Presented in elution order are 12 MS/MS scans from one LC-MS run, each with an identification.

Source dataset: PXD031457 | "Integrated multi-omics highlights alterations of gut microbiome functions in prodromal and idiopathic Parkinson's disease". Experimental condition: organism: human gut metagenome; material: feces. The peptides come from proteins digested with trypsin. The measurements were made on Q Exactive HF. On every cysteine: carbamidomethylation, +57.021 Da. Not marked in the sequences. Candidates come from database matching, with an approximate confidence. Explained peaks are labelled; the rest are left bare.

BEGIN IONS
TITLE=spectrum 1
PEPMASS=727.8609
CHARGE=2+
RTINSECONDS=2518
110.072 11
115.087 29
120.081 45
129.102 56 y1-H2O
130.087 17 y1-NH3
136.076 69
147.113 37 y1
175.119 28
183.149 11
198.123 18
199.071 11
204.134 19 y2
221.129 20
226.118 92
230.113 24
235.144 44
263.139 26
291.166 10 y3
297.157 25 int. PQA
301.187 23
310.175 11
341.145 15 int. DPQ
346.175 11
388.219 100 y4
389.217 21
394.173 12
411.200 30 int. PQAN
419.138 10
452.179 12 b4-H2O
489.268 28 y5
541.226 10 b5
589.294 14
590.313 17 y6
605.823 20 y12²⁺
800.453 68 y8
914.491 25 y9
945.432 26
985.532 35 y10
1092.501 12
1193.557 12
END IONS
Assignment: EDPQANPLTTPSGK (prob. 99%)
Precursor mass error: +1.6 ppm
Neutral mass: 1453.707 Da
Residues whose order the peaks leave open: E1-D2, P3-Q4, P7-L8

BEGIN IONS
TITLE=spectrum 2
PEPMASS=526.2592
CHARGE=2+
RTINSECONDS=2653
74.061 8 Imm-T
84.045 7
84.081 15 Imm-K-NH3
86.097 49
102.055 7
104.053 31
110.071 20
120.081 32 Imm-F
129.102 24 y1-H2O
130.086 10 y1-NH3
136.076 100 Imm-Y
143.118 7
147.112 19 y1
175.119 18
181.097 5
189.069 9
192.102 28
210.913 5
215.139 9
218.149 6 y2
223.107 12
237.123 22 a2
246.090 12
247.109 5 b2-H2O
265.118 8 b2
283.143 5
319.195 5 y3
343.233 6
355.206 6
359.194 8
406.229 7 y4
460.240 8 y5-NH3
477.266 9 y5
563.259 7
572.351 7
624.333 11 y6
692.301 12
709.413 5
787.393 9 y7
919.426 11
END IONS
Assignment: YTYFASTAK (prob. 99%)
Precursor mass error: +1.6 ppm
Neutral mass: 1050.504 Da
Residues whose order the peaks leave open: Y1-T2
Further peaks fit a co-eluting peptide: MGGLEEMQR [z=2] - y1 175.12, b2 189.07, b3 246.09, y4 563.26, y5 692.30, y8 919.43

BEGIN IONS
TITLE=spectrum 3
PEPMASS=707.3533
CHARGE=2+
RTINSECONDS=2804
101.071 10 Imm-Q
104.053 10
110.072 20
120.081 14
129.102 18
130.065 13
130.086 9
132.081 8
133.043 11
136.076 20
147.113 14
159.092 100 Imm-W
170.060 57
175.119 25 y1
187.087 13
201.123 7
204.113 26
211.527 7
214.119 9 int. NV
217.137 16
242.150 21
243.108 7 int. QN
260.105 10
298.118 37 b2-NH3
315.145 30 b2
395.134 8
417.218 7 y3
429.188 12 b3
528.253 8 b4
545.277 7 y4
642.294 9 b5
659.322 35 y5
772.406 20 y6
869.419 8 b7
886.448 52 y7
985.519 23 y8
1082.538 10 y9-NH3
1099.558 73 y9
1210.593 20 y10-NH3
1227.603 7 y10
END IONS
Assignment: WQNVNINQQNR (prob. 99%)
Precursor mass error: +0.8 ppm
Neutral mass: 1412.692 Da
Residues whose order the peaks leave open: Q9-N10

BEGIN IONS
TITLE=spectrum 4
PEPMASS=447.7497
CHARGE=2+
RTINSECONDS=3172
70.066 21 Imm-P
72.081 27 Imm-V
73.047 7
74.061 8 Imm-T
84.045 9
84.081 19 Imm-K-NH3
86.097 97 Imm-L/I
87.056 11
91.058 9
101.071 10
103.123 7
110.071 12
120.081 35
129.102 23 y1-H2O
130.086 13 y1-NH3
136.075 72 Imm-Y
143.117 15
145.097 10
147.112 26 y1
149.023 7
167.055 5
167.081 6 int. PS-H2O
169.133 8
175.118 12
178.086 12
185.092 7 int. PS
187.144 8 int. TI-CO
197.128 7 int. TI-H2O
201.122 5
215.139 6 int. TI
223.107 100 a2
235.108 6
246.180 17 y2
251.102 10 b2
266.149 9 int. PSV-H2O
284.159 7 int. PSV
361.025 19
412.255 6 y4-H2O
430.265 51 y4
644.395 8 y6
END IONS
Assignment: SYTIPSVK (prob. 98%)
Precursor mass error: -1.1 ppm
Neutral mass: 893.485 Da
Residues whose order the peaks leave open: S1-Y2, T3-I4, P5-S6

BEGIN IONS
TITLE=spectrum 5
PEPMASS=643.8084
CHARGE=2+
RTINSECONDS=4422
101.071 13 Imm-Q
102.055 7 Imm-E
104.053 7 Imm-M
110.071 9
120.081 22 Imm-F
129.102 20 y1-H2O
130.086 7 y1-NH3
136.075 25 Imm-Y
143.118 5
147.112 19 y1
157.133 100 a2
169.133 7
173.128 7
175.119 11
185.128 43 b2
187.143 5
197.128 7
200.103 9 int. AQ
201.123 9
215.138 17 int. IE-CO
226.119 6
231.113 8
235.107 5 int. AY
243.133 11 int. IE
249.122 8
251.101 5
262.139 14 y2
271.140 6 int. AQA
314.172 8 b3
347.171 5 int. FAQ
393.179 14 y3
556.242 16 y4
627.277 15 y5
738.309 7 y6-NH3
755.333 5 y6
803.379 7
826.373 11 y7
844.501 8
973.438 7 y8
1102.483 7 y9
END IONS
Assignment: AIEFAQAYMDK (prob. 99%)
Precursor mass error: +0.8 ppm
Neutral mass: 1285.602 Da
Residues whose order the peaks leave open: A1-I2

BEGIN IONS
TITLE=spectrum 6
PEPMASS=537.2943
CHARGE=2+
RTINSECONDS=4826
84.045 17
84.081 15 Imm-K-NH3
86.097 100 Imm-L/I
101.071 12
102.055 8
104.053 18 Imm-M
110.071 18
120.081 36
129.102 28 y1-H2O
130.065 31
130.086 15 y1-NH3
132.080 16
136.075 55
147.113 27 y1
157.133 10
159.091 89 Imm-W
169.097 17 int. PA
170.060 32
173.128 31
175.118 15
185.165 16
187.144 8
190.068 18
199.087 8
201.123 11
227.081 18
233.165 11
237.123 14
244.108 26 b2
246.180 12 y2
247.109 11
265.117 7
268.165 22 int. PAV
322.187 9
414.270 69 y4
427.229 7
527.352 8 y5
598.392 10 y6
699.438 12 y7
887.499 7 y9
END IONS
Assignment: WGMTALPAVK (prob. 99%)
Precursor mass error: +0.1 ppm
Neutral mass: 1072.574 Da
Residues whose order the peaks leave open: P7-A8

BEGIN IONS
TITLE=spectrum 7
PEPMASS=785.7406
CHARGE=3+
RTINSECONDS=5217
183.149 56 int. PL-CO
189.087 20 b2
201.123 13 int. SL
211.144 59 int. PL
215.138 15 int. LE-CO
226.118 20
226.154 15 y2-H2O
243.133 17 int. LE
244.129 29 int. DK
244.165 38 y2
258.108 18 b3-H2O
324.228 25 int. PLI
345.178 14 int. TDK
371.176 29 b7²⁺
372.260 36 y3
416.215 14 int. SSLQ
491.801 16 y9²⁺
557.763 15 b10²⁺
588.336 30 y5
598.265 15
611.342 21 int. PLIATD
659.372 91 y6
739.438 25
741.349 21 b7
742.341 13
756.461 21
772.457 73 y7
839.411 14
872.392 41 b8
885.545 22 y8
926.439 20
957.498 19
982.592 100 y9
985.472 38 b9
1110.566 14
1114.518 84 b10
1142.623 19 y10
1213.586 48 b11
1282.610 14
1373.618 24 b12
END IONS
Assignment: TSSLQSHMLEVCPLIATDKPK (prob. 99%)
Precursor mass error: +1.1 ppm
Neutral mass: 2354.200 Da
Residues whose order the peaks leave open: T1-S2, S3-H7, T17-D18, P20-K21

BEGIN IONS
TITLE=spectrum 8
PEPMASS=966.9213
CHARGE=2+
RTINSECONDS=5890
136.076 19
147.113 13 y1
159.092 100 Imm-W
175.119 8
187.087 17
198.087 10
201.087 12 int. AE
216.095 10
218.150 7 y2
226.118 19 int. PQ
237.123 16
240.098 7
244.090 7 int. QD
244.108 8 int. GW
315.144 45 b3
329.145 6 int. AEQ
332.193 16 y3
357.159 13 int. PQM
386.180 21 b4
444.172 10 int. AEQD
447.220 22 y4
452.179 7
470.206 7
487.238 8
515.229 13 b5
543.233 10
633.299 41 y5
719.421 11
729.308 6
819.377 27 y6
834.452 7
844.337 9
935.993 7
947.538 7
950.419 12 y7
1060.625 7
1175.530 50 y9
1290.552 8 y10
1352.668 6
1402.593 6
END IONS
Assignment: AGWAEQDPQMWWDNAK (prob. 99%)
Precursor mass error: +1.0 ppm
Neutral mass: 1931.828 Da
Residues whose order the peaks leave open: A1-W3, P8-Q9

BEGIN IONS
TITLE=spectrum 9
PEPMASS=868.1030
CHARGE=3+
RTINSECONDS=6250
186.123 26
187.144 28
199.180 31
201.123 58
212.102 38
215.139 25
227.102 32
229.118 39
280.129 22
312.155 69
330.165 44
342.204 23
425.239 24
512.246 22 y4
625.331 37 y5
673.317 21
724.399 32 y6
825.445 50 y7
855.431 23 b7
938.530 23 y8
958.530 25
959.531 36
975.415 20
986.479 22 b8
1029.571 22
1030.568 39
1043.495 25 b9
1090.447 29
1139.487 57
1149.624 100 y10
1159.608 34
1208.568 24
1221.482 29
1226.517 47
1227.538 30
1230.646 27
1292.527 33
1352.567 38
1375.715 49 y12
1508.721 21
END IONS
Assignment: FLHTLENMGPSPEPNLTVLYSSR (prob. 90%)
Precursor mass error: -1.0 ppm
Neutral mass: 2601.287 Da
Residues whose order the peaks leave open: F1-N7, P10-S11, P12-E13, P14-N15, Y20-R23
Further peaks fit a co-eluting peptide: DITLAMDCAASEFYK [z=2] - b2 229.12, b3 330.17, y5 673.32, y9 1090.45, y10 1221.48, y11 1292.53

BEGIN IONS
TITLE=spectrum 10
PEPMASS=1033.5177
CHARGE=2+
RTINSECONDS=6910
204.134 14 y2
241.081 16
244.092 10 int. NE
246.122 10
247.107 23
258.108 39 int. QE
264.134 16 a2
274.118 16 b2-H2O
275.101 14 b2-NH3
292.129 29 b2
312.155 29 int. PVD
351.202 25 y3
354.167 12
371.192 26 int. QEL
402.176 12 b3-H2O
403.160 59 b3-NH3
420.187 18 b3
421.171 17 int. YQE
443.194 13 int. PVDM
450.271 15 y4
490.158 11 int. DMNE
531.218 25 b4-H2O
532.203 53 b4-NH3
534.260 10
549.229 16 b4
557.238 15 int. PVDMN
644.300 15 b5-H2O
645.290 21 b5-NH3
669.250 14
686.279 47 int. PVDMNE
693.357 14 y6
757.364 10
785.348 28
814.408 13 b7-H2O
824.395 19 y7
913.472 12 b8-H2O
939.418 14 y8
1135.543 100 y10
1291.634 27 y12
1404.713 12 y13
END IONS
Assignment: QYQELLGVPVDMNEVFGK (prob. 99%)
Precursor mass error: +0.9 ppm
Neutral mass: 2065.021 Da
Residues whose order the peaks leave open: Q1-Y2, G7-V8, P9-V10, N13-E14, G17-K18

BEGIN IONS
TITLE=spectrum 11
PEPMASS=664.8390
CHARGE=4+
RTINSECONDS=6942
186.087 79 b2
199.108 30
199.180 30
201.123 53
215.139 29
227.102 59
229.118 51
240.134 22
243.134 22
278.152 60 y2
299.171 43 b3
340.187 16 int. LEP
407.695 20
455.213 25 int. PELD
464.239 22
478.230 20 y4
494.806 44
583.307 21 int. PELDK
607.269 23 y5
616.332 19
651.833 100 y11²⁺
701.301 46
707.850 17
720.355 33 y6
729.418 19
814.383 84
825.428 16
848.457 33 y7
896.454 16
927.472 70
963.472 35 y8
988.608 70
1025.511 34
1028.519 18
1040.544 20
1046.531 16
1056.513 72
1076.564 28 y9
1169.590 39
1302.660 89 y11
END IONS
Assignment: NAITCRPADLLEPELDKIEAEMK (prob. 90%)
Precursor mass error: +0.8 ppm
Neutral mass: 2655.327 Da
Residues whose order the peaks leave open: N1-A2, T4-E12, P13-E14, A20-E21, M22-K23

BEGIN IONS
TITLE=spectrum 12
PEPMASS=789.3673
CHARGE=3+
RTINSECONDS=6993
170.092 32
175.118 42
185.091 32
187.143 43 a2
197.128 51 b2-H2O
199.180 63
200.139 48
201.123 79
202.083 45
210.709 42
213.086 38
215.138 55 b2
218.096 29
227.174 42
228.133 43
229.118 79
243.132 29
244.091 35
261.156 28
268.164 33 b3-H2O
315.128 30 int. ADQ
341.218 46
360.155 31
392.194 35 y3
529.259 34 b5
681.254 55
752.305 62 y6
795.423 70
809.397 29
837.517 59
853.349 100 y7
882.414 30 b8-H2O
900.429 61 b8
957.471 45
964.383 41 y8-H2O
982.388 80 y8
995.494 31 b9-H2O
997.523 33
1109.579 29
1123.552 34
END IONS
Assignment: LTADQIEEIASNVETACENMK (prob. 90%)
Precursor mass error: +1.0 ppm
Neutral mass: 2365.080 Da
Residues whose order the peaks leave open: L1-T2, A3-Q5, I6-E8, I9-V13, A16-E18, N19-K21